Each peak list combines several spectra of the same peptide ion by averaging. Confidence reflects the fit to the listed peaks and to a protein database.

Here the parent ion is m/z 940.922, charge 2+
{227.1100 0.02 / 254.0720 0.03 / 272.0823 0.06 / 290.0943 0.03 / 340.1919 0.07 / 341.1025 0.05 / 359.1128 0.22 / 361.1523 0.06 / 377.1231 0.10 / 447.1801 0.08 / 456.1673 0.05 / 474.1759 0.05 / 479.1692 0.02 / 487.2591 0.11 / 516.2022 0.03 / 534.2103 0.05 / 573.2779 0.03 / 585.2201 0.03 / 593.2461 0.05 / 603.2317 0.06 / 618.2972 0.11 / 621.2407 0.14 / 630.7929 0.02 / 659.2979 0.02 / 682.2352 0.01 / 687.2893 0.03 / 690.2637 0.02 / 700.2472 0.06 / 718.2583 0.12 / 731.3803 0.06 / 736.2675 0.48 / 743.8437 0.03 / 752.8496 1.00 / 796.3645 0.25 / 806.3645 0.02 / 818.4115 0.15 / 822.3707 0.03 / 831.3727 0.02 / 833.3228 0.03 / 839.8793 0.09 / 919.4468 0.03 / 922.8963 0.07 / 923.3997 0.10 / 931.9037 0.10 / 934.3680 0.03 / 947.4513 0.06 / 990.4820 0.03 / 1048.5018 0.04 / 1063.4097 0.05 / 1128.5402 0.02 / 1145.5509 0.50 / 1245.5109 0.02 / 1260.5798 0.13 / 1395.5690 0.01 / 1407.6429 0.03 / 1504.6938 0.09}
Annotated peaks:
- y13++, 752.8496
- y10, 1145.5509
- b7, 736.2675
- y14++, 796.3645
- b4-H2O, 359.1128
- y7, 818.4115
- b6, 621.2407
- y11, 1260.5798
- b7-H2O, 718.2583
- y5, 618.2972
- y4, 487.2591
- b4, 377.1231
- prec-H2O++, 931.9037
- y15++, 839.8793
- y13, 1504.6938
- internal SPFD, 447.1801
- y3, 340.1919
- b3-H2O, 272.0823
- b6-H2O, 603.2317
- y8, 947.4513
- y6, 731.3803
- b5, 474.1759
- b5-H2O, 456.1673
- a6, 593.2461
- b10, 1063.4097
- y9, 1048.5018
- b9, 934.3680
- y13-H2O++, 743.8437
- b3, 290.0943
- y12, 1407.6429
- y10++, 573.2779
- internal PFDPTE, 687.2893
- b8, 833.3228
- y2, 227.1100
- internal PTESLM, 659.2979
- y11++, 630.7929
- b12-H2O, 1245.5109
First choice: DSSSPFDPTESLMFLAH (99%)
PTMs: none | Calculated mass: 1879.8298 Da | Bond coverage: 14 of 16

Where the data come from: Species of origin: Zea mays. Fragmentation was done with CID.